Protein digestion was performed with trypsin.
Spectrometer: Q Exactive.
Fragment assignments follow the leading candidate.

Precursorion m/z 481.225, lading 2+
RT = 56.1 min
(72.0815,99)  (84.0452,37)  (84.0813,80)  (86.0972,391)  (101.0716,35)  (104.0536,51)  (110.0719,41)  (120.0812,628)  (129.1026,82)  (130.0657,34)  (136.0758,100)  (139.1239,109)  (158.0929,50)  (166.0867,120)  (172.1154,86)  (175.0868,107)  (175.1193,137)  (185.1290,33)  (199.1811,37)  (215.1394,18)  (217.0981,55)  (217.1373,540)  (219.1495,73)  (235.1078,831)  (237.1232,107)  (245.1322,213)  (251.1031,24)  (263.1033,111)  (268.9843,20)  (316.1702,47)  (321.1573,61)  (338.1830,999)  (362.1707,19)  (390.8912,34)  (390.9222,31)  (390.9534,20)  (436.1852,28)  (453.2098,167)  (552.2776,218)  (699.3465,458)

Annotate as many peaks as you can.
175.1193 is y1 | 338.1830 is y2 | 453.2098 is y3 | 552.2776 is y4 | 699.3465 is y5 | 263.1033 is b2 | 158.0929 is y1-NH3 | 321.1573 is y2-NH3 | 436.1852 is y3-NH3 | 235.1078 is a2 | 362.1707 is internal FVD | 72.0815 is Imm-V | 120.0812 is Imm-F | 136.0758 is Imm-Y

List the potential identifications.
#1 DFFVDYR (prob. 99%)